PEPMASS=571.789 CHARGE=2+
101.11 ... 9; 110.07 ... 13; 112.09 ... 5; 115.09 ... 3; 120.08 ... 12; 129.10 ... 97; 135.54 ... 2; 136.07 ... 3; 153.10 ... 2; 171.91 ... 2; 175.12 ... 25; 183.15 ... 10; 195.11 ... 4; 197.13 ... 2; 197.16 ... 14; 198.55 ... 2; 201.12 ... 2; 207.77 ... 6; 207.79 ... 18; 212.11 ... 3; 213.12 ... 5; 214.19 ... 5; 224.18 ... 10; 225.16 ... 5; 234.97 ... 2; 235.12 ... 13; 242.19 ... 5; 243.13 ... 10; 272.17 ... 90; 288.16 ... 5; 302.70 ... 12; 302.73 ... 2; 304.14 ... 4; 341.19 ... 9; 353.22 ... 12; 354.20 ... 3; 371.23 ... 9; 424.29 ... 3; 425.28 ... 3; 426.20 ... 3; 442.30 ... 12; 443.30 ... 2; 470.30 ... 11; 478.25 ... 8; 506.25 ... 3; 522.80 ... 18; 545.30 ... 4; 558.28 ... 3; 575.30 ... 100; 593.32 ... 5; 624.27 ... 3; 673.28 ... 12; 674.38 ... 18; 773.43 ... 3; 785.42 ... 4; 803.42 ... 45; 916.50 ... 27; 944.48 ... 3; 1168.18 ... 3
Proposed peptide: KLEVPHS[Phospho]PR
Reliability: 0.99
Molecular formula: C47H80N15O16P
Theoretical neutral mass: 1141.5645 Da
Backbone bonds with an ion: 5 of 8
Protein match: AMP-activated protein kinase glycogen-binding domain-containing protein (NCU06247, Q7SBR0)
Measured neutral mass: 1141.563 Da
Residues the ladder does not order: K1-L2, P5-S7
Peak annotations: y5-H3PO4 575.30 | y2 272.17 | y7-H3PO4 803.42 | y8-H3PO4 916.50 | y1 175.12 | y6-H3PO4 674.38 | p-H3PO4(2+) 522.80 | imm. H 110.07 | int(PH) 235.12 | b3-H2O 353.22 | y5 673.28 | a4 442.30 | b4 470.30 | b2-H2O 224.18 | int(LE) 243.13 | y3-H3PO4 341.19 | b3 371.23 | a1 101.11 | y4-H3PO4 478.25 | imm. R-NH3 112.09 | b2-NH3 225.16 | b2 242.19 | y5-H3PO4(2+) 288.16 | a2 214.19 | b7-H3PO4 773.43 | b3-NH3 354.20 | int(VP) 197.13

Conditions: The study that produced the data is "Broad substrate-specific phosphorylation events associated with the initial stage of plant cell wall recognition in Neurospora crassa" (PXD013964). The analysed material came from Neurospora crassa. The sample: strain: FGSC 2489; genotype: wild type; medium: Vogel's salts, pre-grown on 2% sucrose; treatment: D-glucose; dose: 2 mM; time: 2 minute; extract: IMAC phosphopeptide enrichment. Digest: trypsin. Spectra were acquired on Q Exactive.